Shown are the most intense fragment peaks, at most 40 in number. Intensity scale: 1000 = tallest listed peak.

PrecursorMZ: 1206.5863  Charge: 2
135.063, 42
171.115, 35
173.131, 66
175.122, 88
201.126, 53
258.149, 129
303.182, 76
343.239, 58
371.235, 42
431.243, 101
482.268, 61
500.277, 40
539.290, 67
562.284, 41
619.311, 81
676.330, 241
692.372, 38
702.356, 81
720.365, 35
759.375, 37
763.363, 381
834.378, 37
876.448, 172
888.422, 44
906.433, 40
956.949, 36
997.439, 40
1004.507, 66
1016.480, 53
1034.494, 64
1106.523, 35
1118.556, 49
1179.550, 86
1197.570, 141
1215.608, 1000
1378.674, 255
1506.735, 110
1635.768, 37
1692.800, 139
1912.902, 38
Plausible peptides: {"TVGLEGYGEQYPNQLSGGMQQR": "secure, 99%"}
PTMs: none | Chemical formula: C102H158N30O36S | Theoretical neutral mass: 2411.1176 Da | Share of listed intensity explained: 97% | Backbone bonds with an ion: 19 of 21 | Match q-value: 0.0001 | Taxon: Brochothrix thermosphacta | Measured neutral mass: 2411.158 Da
Assigned peaks:
135.063, 42 ?
171.115, 35 internal-GL
173.131, 66 a2
175.122, 88 y1
201.126, 53 b2
258.149, 129 b3
303.182, 76 y2
343.239, 58 a4
371.235, 42 b4
431.243, 101 y3
482.268, 61 b5-H2O
500.277, 40 b5
539.290, 67 b6-H2O
562.284, 41 y4
619.311, 81 y5
676.330, 241 y6
692.372, 38 a7
702.356, 81 b7-H2O
720.365, 35 b7
759.375, 37 b8-H2O
763.363, 381 y7
834.378, 37 ?
876.448, 172 y8
888.422, 44 b9-H2O
906.433, 40 b9
956.949, 36 y17^2
997.439, 40 ?
1004.507, 66 y9
1016.480, 53 b10-H2O
1034.494, 64 b10
1106.523, 35 y20^2
1118.556, 49 y10
1179.550, 86 b11-H2O
1197.570, 141 parent-H2O^2
1215.608, 1000 y11
1378.674, 255 y12
1506.735, 110 y13
1635.768, 37 y14
1692.800, 139 y15
1912.902, 38 y17

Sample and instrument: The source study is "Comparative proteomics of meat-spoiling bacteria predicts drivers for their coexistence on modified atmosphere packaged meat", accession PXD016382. Sample details: material: bacterial cells; medium: meat simulation medium; time: exponential growth phase. The protease used was trypsin. The peptide ions were fragmented by HCD; the mass spectrometer was Q Exactive HF-X.